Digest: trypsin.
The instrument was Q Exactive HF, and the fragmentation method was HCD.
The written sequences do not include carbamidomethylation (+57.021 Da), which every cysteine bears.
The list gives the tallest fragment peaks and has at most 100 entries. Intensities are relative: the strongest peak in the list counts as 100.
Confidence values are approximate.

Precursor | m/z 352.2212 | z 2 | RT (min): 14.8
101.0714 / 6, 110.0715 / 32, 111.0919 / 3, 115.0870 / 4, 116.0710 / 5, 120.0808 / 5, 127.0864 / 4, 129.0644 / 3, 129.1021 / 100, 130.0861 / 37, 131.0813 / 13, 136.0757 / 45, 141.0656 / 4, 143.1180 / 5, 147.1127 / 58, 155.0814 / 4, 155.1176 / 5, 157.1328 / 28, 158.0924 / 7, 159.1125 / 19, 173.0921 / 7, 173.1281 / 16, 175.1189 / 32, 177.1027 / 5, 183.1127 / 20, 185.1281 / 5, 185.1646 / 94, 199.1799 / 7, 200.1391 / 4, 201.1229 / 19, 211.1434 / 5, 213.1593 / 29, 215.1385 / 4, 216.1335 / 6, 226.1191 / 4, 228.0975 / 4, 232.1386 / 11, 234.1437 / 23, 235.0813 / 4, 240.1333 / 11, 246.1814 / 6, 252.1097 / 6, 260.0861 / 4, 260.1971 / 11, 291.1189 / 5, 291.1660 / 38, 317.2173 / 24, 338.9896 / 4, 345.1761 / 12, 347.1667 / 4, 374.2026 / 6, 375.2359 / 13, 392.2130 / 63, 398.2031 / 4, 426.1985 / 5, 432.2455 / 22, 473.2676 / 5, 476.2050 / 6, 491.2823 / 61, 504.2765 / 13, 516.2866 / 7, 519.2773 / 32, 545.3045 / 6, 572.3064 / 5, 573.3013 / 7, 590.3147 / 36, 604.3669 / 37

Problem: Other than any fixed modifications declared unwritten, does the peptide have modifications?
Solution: No modification to report.

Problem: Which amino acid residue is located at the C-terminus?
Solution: Lysine, symbol K.

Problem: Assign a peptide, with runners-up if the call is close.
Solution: VLVTGSK
Posterior probability: 99%
Could also be: -

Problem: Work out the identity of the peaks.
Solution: y1-H2O = 129.1021; y1-NH3 = 130.0861; y1 = 147.1127; internal VT-CO = 173.1281; internal VT-H2O = 183.1127; a2 = 185.1646; internal VT = 201.1229; b2 = 213.1593; y2-H2O = 216.1335; y2 = 234.1437; y3 = 291.1660; internal VTGS = 345.1761; y4-H2O = 374.2026; y4 = 392.2130; y5-H2O = 473.2676; y5 = 491.2823; y6 = 604.3669

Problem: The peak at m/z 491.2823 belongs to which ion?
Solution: You are looking at y5 at m/z 491.2823, which corresponds to the last 5 residues (VTGSK), charge 1+.